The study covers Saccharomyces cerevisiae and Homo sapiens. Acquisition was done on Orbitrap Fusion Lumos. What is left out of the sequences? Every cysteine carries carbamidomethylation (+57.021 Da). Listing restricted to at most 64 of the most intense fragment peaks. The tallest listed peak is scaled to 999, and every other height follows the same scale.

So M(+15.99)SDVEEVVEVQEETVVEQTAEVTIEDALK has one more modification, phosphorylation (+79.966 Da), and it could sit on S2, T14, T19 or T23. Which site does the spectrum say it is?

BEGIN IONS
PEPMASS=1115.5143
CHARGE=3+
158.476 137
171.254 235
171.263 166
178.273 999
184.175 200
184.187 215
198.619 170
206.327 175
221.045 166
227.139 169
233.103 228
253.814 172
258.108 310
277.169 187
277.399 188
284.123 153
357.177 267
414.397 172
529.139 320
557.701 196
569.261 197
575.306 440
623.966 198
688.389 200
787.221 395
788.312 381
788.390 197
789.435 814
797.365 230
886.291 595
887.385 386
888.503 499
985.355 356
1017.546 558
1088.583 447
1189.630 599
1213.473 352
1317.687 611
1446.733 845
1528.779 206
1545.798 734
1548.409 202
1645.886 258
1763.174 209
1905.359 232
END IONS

b6 at 787.221, b7 at 886.291 and b8 at 985.355 can be explained by S2 but not by T14. The signal assigned to y12 at 1317.687, y13 at 1446.733 and y14 at 1545.798 is compatible with S2 and not with T19. The ions y7 at 789.435, y13 at 1446.733 and y14 at 1545.798 fit S2 and not T23. The modification sits at S2, so the peptide is M(+15.99)S(+79.97)DVEEVVEVQEETVVEQTAEVTIEDALK.

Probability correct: 0.99
Fragment assignments:
1446.73 → y13
789.44 → y7
1545.80 → y14
1317.69 → y12
1189.63 → y11
886.29 → b7
1017.55 → y9
888.50 → y8
1088.58 → y10
575.31 → y5
787.22 → b6
887.39 → b8-H3PO4
788.31 → b7-H3PO4
985.36 → b8
1213.47 → b10
529.14 → b4
258.11 → QE internal
357.18 → EVQ internal
1528.78 → y14-NH3
688.39 → y6